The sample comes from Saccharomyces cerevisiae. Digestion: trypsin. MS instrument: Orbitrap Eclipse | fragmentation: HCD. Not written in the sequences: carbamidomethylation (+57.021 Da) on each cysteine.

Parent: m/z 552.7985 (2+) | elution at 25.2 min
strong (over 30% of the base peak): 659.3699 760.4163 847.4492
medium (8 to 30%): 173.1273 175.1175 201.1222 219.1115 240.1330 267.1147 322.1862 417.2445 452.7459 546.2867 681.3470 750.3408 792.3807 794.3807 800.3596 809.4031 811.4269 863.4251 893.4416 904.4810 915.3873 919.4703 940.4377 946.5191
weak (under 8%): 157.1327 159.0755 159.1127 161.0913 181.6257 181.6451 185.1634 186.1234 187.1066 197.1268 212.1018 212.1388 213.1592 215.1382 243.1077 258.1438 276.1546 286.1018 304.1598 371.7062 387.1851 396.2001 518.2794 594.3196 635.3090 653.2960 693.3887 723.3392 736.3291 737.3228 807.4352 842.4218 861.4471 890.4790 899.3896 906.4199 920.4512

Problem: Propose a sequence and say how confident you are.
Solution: GTVSTLEIER
Certainty: very high

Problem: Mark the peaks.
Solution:
* 159.0755 = b2
* 175.1175 = y1
* 240.1330 = b3-H2O
* 258.1438 = b3
* 304.1598 = y2
* 371.7062 = y6-H2O++
* 417.2445 = y3
* 546.2867 = y4
* 659.3699 = y5
* 760.4163 = y6
* 847.4492 = y7
* 946.5191 = y8

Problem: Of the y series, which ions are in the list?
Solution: y1, y2, y3, y4, y5, y6, y7 and y8.

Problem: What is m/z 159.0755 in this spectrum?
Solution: The signal at m/z 159.0755 corresponds to b2, namely the first 2 residues (GT), charge 1+.